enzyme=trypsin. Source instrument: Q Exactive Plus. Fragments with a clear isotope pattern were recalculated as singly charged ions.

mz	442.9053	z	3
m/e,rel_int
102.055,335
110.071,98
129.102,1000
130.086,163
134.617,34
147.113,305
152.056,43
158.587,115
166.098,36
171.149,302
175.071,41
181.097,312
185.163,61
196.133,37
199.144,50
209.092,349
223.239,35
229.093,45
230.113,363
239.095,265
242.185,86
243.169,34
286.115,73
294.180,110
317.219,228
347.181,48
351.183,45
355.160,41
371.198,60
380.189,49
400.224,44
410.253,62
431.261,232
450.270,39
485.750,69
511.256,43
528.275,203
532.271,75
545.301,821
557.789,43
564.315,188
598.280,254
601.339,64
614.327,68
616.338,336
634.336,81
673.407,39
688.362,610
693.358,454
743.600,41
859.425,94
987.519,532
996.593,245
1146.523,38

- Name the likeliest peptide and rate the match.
  1) EPIKNEANNGLK | 0.99

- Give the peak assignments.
  a1 = 102.055, y1-18 = 129.102, y1-17 = 130.086, y1 = 147.113, b2-18 = 209.092, int(NN) = 229.093, y2-18 = 242.185, y2-17 = 243.169, int(NNG) = 286.115, y3 = 317.219, b6-18^2+ = 347.181, y4 = 431.261, b4-18 = 450.270, y9-17^2+ = 485.750, y5-17 = 528.275, y5 = 545.301, b5-18 = 564.315, y6 = 616.338, b6-18 = 693.358, y8 = 859.425, y9 = 987.519